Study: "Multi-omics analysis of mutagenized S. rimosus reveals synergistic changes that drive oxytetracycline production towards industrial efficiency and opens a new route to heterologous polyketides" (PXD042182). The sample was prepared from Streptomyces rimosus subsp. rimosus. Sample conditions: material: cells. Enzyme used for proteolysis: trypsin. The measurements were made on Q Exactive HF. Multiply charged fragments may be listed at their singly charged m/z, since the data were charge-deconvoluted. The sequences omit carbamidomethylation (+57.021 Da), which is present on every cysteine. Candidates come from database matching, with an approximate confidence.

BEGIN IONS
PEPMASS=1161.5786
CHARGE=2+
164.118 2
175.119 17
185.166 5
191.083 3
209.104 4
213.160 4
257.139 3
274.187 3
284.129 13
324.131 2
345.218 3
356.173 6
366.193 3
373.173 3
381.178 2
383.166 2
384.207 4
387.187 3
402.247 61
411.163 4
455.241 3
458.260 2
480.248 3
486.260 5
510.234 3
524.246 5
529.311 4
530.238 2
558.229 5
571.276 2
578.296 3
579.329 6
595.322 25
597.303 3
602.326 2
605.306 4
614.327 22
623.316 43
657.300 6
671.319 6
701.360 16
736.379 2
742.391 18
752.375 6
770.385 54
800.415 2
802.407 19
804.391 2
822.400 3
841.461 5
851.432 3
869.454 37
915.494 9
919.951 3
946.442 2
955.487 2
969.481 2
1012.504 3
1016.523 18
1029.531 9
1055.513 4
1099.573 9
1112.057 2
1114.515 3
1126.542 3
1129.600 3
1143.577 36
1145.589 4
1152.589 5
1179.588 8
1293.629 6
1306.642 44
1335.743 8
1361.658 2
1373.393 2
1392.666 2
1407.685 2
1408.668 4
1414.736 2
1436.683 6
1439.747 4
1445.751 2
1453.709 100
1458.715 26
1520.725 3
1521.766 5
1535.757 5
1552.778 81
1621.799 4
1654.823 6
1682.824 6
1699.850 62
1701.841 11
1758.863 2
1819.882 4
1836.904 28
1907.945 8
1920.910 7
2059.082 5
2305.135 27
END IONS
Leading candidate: VLSDAHFVFYNNLTSPDGAVR (confident, 99%)
Mods: none
Elemental formula: C105H156N28O32
Error: -0.6 ppm
Intensity explained: 78%
Cleavages seen: 17 of 20
Source protein: General stress protein 16U (yceD2, A0ABY3YW39)
Protein positions: 54-74
Taxon: Streptomyces rimosus
Neutral mass: 2321.143 Da
Residues the ladder does not order: S3-D4, P16-D17, G18-A19
Fragment matches:
175.119 y1
185.166 a2
209.104 internal-AH
213.160 b2
274.187 y2
324.131 internal-DAH
356.173 internal-AHF
384.207 internal-HFV
387.187 internal-LSDA
402.247 y4
411.163 internal-SDAH
455.241 internal-AHFV
458.260 a5
486.260 b5
595.322 a6
597.303 y6-NH3
605.306 b6-H2O
614.327 y6
623.316 b6
701.360 y7
742.391 a7
752.375 b7-H2O
770.385 b7
802.407 y8
841.461 a8
869.454 b8
915.494 y9
1012.504 y10-NH3
1016.523 b9
1029.531 y10
1055.513 y19²⁺
1112.057 y20²⁺
1126.542 y11-NH3
1143.577 y11
1179.588 b10
1293.629 b11
1306.642 y12
1407.685 b12
1436.683 y13-NH3
1453.709 y13
1535.757 y14-NH3
1552.778 y14
1621.799 b14
1682.824 y15-NH3
1699.850 y15
1819.882 y16-NH3
1836.904 y16
1907.945 y17
1920.910 b17